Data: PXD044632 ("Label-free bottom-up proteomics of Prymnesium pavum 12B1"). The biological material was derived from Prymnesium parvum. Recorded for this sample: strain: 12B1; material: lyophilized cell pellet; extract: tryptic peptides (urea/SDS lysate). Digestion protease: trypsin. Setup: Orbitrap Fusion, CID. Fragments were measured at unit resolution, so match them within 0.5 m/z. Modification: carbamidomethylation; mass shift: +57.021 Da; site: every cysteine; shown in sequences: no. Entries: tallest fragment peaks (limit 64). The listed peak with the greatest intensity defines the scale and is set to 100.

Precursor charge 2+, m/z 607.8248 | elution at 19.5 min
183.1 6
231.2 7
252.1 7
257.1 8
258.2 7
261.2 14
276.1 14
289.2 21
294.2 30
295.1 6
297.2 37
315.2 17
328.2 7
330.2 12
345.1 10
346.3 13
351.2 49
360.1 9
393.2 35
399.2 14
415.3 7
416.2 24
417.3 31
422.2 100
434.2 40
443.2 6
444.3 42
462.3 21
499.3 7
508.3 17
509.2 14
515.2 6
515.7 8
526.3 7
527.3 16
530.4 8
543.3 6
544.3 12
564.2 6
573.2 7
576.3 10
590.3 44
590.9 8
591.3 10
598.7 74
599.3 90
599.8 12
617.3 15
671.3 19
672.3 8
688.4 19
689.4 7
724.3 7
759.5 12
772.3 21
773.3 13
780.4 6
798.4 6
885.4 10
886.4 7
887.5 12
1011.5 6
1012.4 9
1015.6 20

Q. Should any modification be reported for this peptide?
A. No reportable modification.

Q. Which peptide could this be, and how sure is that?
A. AQQQAASIAAQK
ID confidence: 99%

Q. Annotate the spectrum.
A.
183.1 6 b2-NH3
231.2 7 ?
252.1 7 ?
257.1 8 y2-H2O
258.2 7 ?
261.2 14 ?
276.1 14 ?
289.2 21 ?
294.2 30 ?
295.1 6 ?
297.2 37 ?
315.2 17 ?
328.2 7 ?
330.2 12 ?
345.1 10 ?
346.3 13 y3
351.2 49 ?
360.1 9 ?
393.2 35 ?
399.2 14 y4-H2O
415.3 7 ?
416.2 24 ?
417.3 31 y4
422.2 100 ?
434.2 40 ?
443.2 6 ?
444.3 42 y9++
462.3 21 ?
499.3 7 a5
508.3 17 y10++
509.2 14 ?
515.2 6 ?
515.7 8 ?
526.3 7 ?
527.3 16 b5
530.4 8 y5
543.3 6 ?
544.3 12 ?
564.2 6 ?
573.2 7 ?
576.3 10 ?
590.3 44 ?
590.9 8 ?
591.3 10 ?
598.7 74 ?
599.3 90 prec-H2O++
599.8 12 ?
617.3 15 y6
671.3 19 ?
672.3 8 ?
688.4 19 y7
689.4 7 y7 isotope
724.3 7 ?
759.5 12 y8
772.3 21 ?
773.3 13 ?
780.4 6 b8-H2O
798.4 6 b8
885.4 10 ?
886.4 7 ?
887.5 12 y9
1011.5 6 ?
1012.4 9 ?
1015.6 20 y10